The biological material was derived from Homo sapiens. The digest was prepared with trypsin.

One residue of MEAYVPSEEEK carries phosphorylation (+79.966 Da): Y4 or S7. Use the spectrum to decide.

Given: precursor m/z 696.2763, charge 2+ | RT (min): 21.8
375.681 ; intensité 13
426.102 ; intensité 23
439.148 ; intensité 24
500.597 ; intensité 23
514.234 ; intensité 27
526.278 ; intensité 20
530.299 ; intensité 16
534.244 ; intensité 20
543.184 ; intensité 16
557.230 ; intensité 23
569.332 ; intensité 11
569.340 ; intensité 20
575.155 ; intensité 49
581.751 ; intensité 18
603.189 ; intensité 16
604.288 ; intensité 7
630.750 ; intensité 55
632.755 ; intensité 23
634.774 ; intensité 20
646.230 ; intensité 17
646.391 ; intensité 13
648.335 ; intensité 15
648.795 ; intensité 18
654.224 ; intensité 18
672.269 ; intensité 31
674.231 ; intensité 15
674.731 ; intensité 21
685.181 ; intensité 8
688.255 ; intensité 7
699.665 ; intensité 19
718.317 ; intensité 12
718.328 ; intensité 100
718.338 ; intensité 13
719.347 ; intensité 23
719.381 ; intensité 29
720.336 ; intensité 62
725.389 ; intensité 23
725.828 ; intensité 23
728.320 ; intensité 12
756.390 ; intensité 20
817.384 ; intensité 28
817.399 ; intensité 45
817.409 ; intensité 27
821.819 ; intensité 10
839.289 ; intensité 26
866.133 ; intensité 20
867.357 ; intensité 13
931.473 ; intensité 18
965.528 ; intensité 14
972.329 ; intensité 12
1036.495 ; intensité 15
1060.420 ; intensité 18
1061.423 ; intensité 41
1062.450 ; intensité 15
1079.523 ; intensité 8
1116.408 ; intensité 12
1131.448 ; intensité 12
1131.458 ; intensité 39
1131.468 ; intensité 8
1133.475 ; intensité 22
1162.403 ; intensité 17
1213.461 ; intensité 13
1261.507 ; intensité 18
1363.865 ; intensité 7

Site: Y4. Peptide: MEAY(ph)VPSEEEK. b4+ at 575.155, y6+ at 718.328 and y7+ at 817.399 will fit Y4 but will not fit S7.

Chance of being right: 0.99
Peak assignments:
534.244 → y4+
543.184 → EAY(ph)V internal
557.230 → y9-H2O++
575.155 → b4+
630.750 → y10++
646.230 → a5+
674.231 → b5+
718.328 → y6+
817.399 → y7+
1060.420 → y8+
1116.408 → b9+
1131.458 → y9+